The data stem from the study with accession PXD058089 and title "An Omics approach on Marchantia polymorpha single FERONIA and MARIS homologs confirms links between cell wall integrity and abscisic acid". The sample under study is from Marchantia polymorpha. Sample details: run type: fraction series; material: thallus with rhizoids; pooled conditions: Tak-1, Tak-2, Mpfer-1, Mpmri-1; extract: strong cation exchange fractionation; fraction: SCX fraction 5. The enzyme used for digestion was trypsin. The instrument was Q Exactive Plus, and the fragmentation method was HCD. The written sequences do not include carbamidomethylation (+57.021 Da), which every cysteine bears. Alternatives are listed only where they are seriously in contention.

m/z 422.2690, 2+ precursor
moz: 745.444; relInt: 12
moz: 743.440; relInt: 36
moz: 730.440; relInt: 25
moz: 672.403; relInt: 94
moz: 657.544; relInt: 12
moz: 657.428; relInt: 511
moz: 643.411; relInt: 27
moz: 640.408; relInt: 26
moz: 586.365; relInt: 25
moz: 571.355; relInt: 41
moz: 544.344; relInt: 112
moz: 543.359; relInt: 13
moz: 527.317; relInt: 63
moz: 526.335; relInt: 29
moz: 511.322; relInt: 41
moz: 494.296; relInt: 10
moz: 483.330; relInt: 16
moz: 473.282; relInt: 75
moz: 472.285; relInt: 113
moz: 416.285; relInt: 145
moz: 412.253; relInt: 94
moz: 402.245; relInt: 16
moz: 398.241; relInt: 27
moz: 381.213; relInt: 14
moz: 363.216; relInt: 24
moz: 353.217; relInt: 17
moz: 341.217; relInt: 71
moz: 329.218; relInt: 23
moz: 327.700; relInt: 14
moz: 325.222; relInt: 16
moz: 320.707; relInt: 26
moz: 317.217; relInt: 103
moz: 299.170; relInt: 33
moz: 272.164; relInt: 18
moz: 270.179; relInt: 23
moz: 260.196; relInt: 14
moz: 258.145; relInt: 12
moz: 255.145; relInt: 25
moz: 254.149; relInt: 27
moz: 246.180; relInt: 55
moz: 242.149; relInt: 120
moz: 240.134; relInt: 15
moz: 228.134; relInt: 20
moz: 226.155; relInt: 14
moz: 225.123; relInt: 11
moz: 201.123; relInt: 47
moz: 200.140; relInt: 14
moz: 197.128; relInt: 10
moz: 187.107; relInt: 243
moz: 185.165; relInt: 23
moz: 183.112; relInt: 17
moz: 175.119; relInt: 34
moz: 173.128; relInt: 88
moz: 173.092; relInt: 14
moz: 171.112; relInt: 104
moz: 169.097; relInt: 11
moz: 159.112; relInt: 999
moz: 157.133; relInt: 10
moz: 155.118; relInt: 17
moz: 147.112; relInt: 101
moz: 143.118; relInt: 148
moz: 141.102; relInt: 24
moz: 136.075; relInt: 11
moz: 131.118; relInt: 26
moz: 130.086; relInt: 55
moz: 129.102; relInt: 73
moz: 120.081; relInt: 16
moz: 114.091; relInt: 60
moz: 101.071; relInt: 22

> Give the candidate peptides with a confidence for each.
SVLQVAVK
Assignment confidence: near certain, 99%

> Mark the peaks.
Imm-Q	101.071
y1-H2O	129.102
y1-NH3	130.086
VA-CO internal	143.118
y1	147.112
a2	159.112
b2-H2O	169.097
VA internal	171.112
b2	187.107
QV-CO internal	200.140
QV internal	228.134
LQ internal	242.149
y2	246.180
VAV internal	270.179
QVA internal	299.170
y3	317.217
y6-NH3 2+	320.707
y6 2+	329.218
VLQ internal	341.217
QVAV internal	398.241
LQVA internal	412.253
y4	416.285
b5	527.317
y5	544.344
y6	657.428